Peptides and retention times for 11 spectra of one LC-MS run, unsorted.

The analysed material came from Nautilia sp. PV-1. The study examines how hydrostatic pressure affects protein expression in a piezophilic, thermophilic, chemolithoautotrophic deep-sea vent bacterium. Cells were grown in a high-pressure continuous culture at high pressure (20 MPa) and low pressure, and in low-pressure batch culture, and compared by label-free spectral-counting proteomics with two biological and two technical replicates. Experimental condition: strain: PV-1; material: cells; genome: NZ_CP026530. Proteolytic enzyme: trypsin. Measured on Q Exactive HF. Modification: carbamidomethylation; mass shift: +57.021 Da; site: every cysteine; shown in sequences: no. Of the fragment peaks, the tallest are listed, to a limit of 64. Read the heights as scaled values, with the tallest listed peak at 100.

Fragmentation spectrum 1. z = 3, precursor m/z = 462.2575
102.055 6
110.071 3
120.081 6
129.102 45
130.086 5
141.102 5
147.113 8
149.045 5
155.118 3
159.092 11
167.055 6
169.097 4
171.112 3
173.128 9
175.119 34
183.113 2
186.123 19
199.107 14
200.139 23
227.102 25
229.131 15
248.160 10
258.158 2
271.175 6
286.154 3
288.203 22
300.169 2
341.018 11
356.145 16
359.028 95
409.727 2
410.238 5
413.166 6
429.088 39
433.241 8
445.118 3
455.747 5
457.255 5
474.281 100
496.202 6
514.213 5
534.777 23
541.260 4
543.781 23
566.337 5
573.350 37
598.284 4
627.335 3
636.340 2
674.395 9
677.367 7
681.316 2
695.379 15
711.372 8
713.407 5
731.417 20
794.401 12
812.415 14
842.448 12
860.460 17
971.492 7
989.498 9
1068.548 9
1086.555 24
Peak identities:
175.119: y1 +R
288.203: y2 +L
474.281: y3 +W
573.350: y4 +V
674.395: y5 +T
731.417: y6 +G
860.460: y7 +E
989.498: y8 +E
1086.555: y9 +P
543.781: y9^2
636.340: y11^2 +GK
171.112: b2 +LG
711.372: b7
812.415: b8 +T
271.175: y2-NH3
457.255: y3-NH3
229.131: y3-NH3^2
713.407: y6-H2O
842.448: y7-H2O
971.492: y8-H2O
1068.548: y9-H2O
534.777: y9-H2O^2
627.335: y11-H2O^2
141.102: b3-H2O^2
794.401: b8-H2O
186.123: GK internal
199.107: PE-CO internal
227.102: PE internal
258.158: VW-CO internal
286.154: VW internal
300.169: WL internal
356.145: PEE internal
413.166: PEEG internal
514.213: PEEGT internal
102.055: immonium E
159.092: immonium W
Call: LGKPEEGTVWLR (0.99)
RT (min): 80.3

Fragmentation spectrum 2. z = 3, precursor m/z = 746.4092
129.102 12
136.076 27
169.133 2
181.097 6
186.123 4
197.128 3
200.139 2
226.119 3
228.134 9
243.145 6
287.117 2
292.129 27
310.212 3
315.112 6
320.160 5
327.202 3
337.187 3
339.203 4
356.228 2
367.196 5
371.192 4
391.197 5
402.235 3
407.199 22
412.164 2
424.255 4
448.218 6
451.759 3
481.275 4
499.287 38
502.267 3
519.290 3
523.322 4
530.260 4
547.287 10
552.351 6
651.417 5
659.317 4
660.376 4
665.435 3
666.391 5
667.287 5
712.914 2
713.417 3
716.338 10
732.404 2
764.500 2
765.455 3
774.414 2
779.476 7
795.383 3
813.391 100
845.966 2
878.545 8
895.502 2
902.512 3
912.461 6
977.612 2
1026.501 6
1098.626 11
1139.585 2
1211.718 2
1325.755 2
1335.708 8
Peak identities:
402.235: y4
499.287: y5 +P
659.317: y6 +C
716.338: y7 +G
813.391: y8 +P
407.199: y8^2
912.461: y9 +V
1026.501: y10 +N
1139.585: y11 +I
1335.708: y13 +PV
732.404: y14^2 +K
845.966: y16^2 +IN
895.502: y17^2 +V
320.160: b3 +GVY
448.218: b4 +Q
547.287: b5 +V
660.376: b6 +I
774.414: b7 +N
902.512: b8 +K
451.759: b8^2
1098.626: b10 +PV
1211.718: b11 +I
1325.755: b12 +N
712.914: b13^2 +V
200.139: y2-H2O
481.275: y5-H2O
795.383: y8-H2O
530.260: b5-NH3
129.102: a2
519.290: a5
169.133: PV-CO internal
197.128: PV internal
228.134: QV internal
243.145: NK internal
292.129: YQ internal
310.212: PVI internal
315.112: PGC internal
327.202: VIN internal
356.228: INK internal
391.197: VYQ internal
412.164: PGCP internal
424.255: PVIN internal
523.322: PVINV internal
136.076: immonium Y
713.417: b13^2+i
Call: GVYQVINKPVINVPGCPPSAK (0.99)
RT (min): 112.5

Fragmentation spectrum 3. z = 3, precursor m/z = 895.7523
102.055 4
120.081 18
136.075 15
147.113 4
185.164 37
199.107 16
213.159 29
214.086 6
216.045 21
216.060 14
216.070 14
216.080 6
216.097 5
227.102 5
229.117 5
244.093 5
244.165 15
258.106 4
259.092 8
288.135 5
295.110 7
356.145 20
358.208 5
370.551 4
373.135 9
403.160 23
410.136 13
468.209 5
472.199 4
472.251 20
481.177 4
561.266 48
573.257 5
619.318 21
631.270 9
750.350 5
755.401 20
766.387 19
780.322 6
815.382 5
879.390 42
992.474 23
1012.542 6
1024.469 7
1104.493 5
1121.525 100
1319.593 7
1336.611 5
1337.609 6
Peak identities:
147.113: y1 +K
244.165: y2 +P
358.208: y3 +N
472.251: y4 +N
619.318: y5 +F
766.387: y6 +F
1024.469: y8 +EE
1121.525: y9 +P
561.266: y9^2
1336.611: y11 +NT
213.159: b2 +IV
750.350: b7
879.390: b8 +E
992.474: b9 +I
1104.493: y9-NH3
1319.593: y11-NH3
185.164: a2
199.107: TP internal
216.097: NT internal
227.102: PE internal
229.117: VE internal
244.093: EN internal
258.106: AGE internal
259.092: EE internal
295.110: FM[+15.9949] internal
356.145: PEE internal
373.135: EEN internal
410.136: FM[+15.9949]D internal
481.177: FM[+15.9949]DA internal
102.055: immonium E
120.081: immonium F
1337.609: y11+i
Call: IVFM[+15.9949]DAGEIVEENTPEEFFNNPK (0.99)
RT (min): 138.7

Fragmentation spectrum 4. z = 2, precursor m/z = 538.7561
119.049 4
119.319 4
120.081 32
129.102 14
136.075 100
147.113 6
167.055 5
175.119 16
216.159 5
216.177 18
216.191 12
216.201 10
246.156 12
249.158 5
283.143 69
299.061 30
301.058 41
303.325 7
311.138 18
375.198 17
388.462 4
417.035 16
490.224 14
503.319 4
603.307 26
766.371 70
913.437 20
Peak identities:
175.119: y1 +R
246.156: y2 +A
375.198: y3 +E
490.224: y4 +D
603.307: y5 +L
766.371: y6 +Y
913.437: y7 +F
311.138: b2 +YF
283.143: a2
120.081: immonium F
136.075: immonium Y
Call: YFYLDEAR (0.99)
RT (min): 88.1

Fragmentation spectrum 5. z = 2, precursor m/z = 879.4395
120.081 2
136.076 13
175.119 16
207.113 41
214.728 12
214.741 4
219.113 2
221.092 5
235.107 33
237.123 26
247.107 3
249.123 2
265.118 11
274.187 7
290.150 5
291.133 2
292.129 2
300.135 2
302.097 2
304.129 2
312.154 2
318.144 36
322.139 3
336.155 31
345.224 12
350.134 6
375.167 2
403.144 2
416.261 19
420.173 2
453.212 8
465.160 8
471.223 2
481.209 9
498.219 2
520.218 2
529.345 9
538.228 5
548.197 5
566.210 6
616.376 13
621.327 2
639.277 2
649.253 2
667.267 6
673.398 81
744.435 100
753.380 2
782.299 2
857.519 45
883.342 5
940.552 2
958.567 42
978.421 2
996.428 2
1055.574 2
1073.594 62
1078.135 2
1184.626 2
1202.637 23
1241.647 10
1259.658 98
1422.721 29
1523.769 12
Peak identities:
175.119: y1 +R
274.187: y2 +V
345.224: y3 +A
416.261: y4 +A
529.345: y5 +I
616.376: y6 +S
673.398: y7 +G
744.435: y8 +A
857.519: y9 +L
958.567: y10 +T
1073.594: y11 +D
1202.637: y12 +E
1259.658: y13 +G
1422.721: y14 +Y
1523.769: y15 +T
235.107: b2 +SF
336.155: b3 +T
940.552: y10-H2O
1055.574: y11-H2O
1184.626: y12-H2O
1241.647: y13-H2O
621.327: y13-H2O^2
753.380: y15-H2O^2
318.144: b3-H2O
481.209: b4-H2O
538.228: b5-H2O
667.267: b6-H2O
782.299: b7-H2O
883.342: b8-H2O
996.428: b9-H2O
207.113: a2
221.092: YG internal
237.123: TY-CO internal
247.107: TY-H2O internal
249.123: FT internal
265.118: TY internal
302.097: GED internal
304.129: TYG-H2O internal
322.139: TYG internal
350.134: YGE internal
403.144: GEDT internal
465.160: YGED internal
120.081: immonium F
136.076: immonium Y
Call: SFTYGEDTLAGSIAAVR (0.99)
RT (min): 126.5

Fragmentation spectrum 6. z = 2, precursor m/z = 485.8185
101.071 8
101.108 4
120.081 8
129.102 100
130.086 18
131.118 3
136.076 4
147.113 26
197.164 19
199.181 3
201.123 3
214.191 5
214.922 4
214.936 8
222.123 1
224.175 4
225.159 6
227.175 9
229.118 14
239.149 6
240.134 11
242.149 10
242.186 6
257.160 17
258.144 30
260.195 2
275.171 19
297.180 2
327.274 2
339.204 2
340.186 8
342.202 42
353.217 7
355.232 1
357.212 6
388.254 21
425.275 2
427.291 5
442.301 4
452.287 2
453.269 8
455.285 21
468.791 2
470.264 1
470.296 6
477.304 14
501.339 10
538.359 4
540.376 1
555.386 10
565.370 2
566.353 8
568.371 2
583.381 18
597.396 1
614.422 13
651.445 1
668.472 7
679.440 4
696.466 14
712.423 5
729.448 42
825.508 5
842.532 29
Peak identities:
147.113: y1 +K
275.171: y2 +Q
388.254: y3 +L
501.339: y4 +L
614.422: y5 +L
729.448: y6 +D
842.532: y7 +L
242.186: b2 +KL
357.212: b3 +D
470.296: b4 +L
583.381: b5 +L
696.466: b6 +L
129.102: y1-H2O
130.086: y1-NH3
257.160: y2-H2O
258.144: y2-NH3
597.396: y5-NH3
712.423: y6-NH3
825.508: y7-NH3
224.175: b2-H2O
225.159: b2-NH3
339.204: b3-H2O
340.186: b3-NH3
452.287: b4-H2O
453.269: b4-NH3
565.370: b5-H2O
566.353: b5-NH3
679.440: b6-NH3
101.108: a1
214.191: a2
442.301: a4
555.386: a5
668.472: a6
477.304: parent-NH3^2
199.181: LL-CO internal
201.123: LD-CO internal
227.175: LL internal
229.118: LD internal
242.149: LQ internal
342.202: LDL internal
355.232: LLQ internal
455.285: LDLL internal
101.071: immonium Q
Call: KLDLLLQK (0.98)
RT (min): 81.5

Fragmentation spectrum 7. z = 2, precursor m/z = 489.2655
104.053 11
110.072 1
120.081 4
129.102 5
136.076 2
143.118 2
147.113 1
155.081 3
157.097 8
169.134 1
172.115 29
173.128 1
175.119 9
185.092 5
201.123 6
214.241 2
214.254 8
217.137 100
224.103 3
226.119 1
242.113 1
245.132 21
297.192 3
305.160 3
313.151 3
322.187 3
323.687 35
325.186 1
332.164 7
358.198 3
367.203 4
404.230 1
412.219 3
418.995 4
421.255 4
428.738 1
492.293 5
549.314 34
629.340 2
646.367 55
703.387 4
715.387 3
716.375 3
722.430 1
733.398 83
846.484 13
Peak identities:
175.119: y1 +R
322.187: y2 +F
421.255: y3 +V
492.293: y4 +A
549.314: y5 +G
646.367: y6 +P
323.687: y6^2
733.398: y7 +S
367.203: y7^2
846.484: y8 +I
245.132: b2 +MI
332.164: b3 +S
305.160: y2-NH3
404.230: y3-NH3
629.340: y6-NH3
715.387: y7-H2O
716.375: y7-NH3
358.198: y7-H2O^2
217.137: a2
155.081: PG internal
157.097: SP-CO internal
173.128: IS-CO internal
185.092: SP internal
201.123: IS internal
224.103: SPG-H2O internal
226.119: PGA internal
242.113: SPG internal
313.151: SPGA internal
325.186: PGAV internal
104.053: immonium M
120.081: immonium F
Call: MISPGAVFR (0.99)
RT (min): 100.8

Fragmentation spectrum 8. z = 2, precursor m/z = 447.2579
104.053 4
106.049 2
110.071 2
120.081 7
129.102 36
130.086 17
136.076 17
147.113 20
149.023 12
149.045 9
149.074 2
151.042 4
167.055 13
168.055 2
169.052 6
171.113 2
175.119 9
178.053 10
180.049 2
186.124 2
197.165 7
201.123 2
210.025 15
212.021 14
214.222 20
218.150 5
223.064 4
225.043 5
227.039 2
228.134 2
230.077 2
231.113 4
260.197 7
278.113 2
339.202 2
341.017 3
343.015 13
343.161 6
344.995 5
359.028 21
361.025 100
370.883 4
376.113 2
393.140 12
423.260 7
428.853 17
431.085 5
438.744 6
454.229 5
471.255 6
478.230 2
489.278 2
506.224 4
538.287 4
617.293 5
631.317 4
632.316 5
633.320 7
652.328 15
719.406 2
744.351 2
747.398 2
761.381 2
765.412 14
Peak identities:
147.113: y1 +K
260.197: y2 +L
423.260: y3 +Y
538.287: y4 +D
652.328: y5 +N
765.412: y6 +I
471.255: b4
747.398: b6 +YL
129.102: y1-H2O
130.086: y1-NH3
339.202: b3-NH3
454.229: b4-NH3
617.293: b5-NH3
719.406: a6
438.744: parent-NH3^2
343.161: IND internal
393.140: NDY internal
506.224: INDY internal
136.076: immonium Y
Call: KINDYLK (0.99)
RT (min): 47.0

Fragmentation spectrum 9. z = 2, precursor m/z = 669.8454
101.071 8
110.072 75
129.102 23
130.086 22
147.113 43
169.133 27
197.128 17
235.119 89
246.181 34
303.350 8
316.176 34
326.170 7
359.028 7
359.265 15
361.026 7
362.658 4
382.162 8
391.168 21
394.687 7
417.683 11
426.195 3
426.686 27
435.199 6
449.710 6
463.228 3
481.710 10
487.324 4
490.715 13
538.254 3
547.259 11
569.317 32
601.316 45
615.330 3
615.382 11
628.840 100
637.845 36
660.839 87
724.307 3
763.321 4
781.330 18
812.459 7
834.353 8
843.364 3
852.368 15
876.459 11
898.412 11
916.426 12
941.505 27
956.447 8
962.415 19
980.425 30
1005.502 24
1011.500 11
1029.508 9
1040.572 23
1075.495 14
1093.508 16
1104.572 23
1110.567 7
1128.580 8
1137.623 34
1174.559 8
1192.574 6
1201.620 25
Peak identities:
147.113: y1 +K
246.181: y2 +V
359.265: y3 +L
487.324: y4 +Q
615.382: y6 +GA
876.459: y8 +NM[+15.9949]
1005.502: y9 +E
1104.572: y10 +V
1201.620: y11 +P
601.316: y11^2
235.119: b2 +HP
463.228: b4 +VE
724.307: b6 +NM[+15.9949]
362.658: b6^2
781.330: b7 +G
391.168: b7^2
852.368: b8 +A
426.686: b8^2
980.425: b9 +Q
490.715: b9^2
1093.508: b10 +L
547.259: b10^2
1192.574: b11 +V
129.102: y1-H2O
130.086: y1-NH3
812.459: y8-CH4SO
941.505: y9-CH4SO
1040.572: y10-CH4SO
1137.623: y11-CH4SO
569.317: y11-CH4SO^2
316.176: b3-H2O
763.321: b7-H2O
382.162: b7-H2O^2
834.353: b8-H2O
417.683: b8-H2O^2
916.426: b9-CH4SO
962.415: b9-H2O
481.710: b9-H2O^2
1029.508: b10-CH4SO
1075.495: b10-H2O
538.254: b10-H2O^2
1128.580: b11-CH4SO
1174.559: b11-H2O
637.845: parent-CH4SO^2
660.839: parent-H2O^2
169.133: PV-CO internal
197.128: PV internal
326.170: PVE internal
101.071: immonium Q
110.072: immonium H
Call: HPVENM[+15.9949]GAQLVK (0.99)
RT (min): 40.1

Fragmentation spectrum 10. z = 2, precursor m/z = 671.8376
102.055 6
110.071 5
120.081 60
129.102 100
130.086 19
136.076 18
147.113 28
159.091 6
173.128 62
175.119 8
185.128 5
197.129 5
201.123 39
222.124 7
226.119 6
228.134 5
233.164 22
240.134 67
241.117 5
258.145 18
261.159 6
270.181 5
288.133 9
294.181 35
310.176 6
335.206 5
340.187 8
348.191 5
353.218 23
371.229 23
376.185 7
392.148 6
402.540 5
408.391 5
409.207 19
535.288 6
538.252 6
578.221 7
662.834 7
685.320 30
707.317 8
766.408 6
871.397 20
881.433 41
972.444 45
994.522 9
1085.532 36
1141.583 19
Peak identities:
147.113: y1 +K
294.181: y2 +F
409.207: y3 +D
538.252: y4 +E
685.320: y5 +F
871.397: y6 +W
972.444: y7 +T
1085.532: y8 +I
258.145: b2 +EK
371.229: b3 +I
129.102: y1-H2O
130.086: y1-NH3
240.134: b2-H2O
241.117: b2-NH3
353.218: b3-H2O
102.055: a1
662.834: parent-H2O^2
288.133: TW internal
392.148: FED internal
578.221: WFED internal
120.081: immonium F
159.091: immonium W
Call: EKITWFEDFK (0.99)
RT (min): 122.5

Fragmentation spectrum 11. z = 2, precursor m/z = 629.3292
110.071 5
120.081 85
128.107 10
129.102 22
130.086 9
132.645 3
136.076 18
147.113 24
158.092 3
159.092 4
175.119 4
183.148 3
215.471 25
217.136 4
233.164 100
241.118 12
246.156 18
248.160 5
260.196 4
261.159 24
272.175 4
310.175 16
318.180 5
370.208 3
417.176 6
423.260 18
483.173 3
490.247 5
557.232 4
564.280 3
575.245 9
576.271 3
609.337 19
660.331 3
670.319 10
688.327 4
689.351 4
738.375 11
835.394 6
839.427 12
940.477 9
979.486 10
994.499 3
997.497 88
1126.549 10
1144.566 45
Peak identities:
147.113: y1 +K
310.175: y2 +Y
423.260: y3 +L
609.337: y4 +W
738.375: y5 +E
839.427: y6 +T
940.477: y7 +T
997.497: y8 +G
1144.566: y9 +F
261.159: b2 +IF
318.180: b3 +G
835.394: b7
129.102: y1-H2O
130.086: y1-NH3
979.486: y8-H2O
490.247: y8-H2O^2
1126.549: y9-H2O
233.164: a2
417.176: TEW internal
120.081: immonium F
136.076: immonium Y
159.092: immonium W
Call: IFGTTEWLYK (0.99)
RT (min): 127.2